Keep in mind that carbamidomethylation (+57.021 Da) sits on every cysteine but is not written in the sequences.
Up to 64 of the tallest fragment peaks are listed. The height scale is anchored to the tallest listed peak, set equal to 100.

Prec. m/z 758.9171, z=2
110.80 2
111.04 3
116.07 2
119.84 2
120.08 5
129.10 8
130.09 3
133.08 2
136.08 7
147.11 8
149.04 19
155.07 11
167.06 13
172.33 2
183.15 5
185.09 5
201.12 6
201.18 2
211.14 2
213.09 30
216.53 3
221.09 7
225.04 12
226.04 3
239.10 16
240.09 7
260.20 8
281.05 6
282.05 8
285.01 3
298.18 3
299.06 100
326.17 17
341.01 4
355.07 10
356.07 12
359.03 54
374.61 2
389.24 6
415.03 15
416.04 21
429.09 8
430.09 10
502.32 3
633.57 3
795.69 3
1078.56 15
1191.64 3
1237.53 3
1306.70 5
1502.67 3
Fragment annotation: 147.11 [y1 +K], 260.20 [y2 +L], 389.24 [y3 +E], 502.32 [y4 +L], 1078.56 [y9], 1191.64 [y10 +I], 1306.70 [y11 +D], 211.14 [b2 +LP], 326.17 [b3 +D], 129.10 [y1-H2O], 130.09 [y1-NH3], 183.15 [a2], 298.18 [a3], 136.08 [imm Y]
Possible sequences:
1) LPDIGENYLLELK (confidence 99%)
Modifications: none; Elemental formula: C70H113N15O22; Theoretical neutral mass: 1515.8185 Da; Matched intensity: 18%; Observed mass: 1515.820 Da

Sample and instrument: Protease for the digest: trypsin. The measurements were made on Orbitrap Fusion. Peaks come from MaxQuant's processed lists, in which most multiply charged fragments are given as 1+.